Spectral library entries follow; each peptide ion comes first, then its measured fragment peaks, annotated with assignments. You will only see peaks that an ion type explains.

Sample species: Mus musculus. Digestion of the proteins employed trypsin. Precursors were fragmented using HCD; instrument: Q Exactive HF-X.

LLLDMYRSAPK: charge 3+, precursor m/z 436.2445
[
104.053 = 8 [immonium M]
129.102 = 30 [y1-H2O]
130.086 = 7 [y1-NH3]
136.075 = 5 [immonium Y]
147.113 = 20 [y1]
199.180 = 100 [a2]
201.123 = 9 [internal LD-CO]
226.154 = 14 [y2-H2O]
227.176 = 29 [b2]
229.117 = 14 [internal LD]
244.165 = 38 [y2]
426.725 = 22 [y7++]
484.235 = 27 [y8++]
540.778 = 70 [y9++]
597.315 = 15 [y10++]
721.394 = 17 [y6]
852.438 = 20 [y7]
950.438 = 10 [y8-NH3]
967.466 = 30 [y8]
]
Estimated confidence: very strong

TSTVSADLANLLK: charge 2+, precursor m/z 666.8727
[
129.103 = 19 [y1-H2O]
130.087 = 5 [y1-NH3]
147.113 = 11 [y1]
161.092 = 19 [a2]
171.077 = 14 [b2-H2O]
173.129 = 35 [internal TV-CO]
183.114 = 6 [internal TV-H2O]
187.108 = 3 [internal VS]
189.087 = 16 [b2]
201.124 = 14 [internal TV]
260.196 = 9 [y2]
270.146 = 9 [internal STV-H2O]
272.125 = 67 [b3-H2O]
274.104 = 4 [internal SAD]
288.156 = 4 [internal STV]
290.135 = 13 [b3]
299.172 = 5 [internal LAN]
371.193 = 15 [b4-H2O]
373.281 = 5 [y3]
458.223 = 4 [b5-H2O]
487.327 = 12 [y4]
558.361 = 14 [y5]
563.829 = 17 [y11-H2O++]
671.448 = 16 [y6]
786.474 = 25 [y7]
857.511 = 26 [y8]
944.543 = 100 [y9]
1043.614 = 22 [y10]
1144.666 = 8 [y11]
]
Estimated confidence: very strong

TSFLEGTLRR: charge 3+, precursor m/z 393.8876
[
84.045 = 14 [immonium E-H2O]
86.097 = 57 [immonium L/I]
102.056 = 5 [immonium E]
120.081 = 100 [immonium F]
161.092 = 41 [a2]
175.119 = 25 [y1]
189.086 = 20 [b2]
207.113 = 19 [internal SF-CO]
233.165 = 31 [internal FL-CO]
235.108 = 11 [internal SF]
261.159 = 16 [internal FL]
301.689 = 23 [y5++]
366.212 = 26 [y6++]
422.752 = 59 [y7++]
496.286 = 92 [y8++]
539.805 = 59 [y9++]
585.346 = 10 [y5-NH3]
714.387 = 19 [y6-NH3]
]
Estimated confidence: very strong

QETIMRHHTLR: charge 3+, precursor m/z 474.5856
[
110.072 = 34 [immonium H]
175.119 = 31 [y1]
186.125 = 17 [y3-H2O++]
263.660 = 19 [y4++]
332.189 = 12 [y5++]
341.145 = 28 [b3-H2O]
388.887 = 13 [y9+++]
389.250 = 22 [y3]
410.238 = 17 [y6++]
440.214 = 11 [b7-NH3++]
468.583 = 100 [p-H2O+++]
532.301 = 30 [y8++]
582.826 = 76 [y9++]
647.340 = 23 [y10++]
663.365 = 15 [y5]
879.410 = 13 [b7-NH3]
]
Estimated confidence: very strong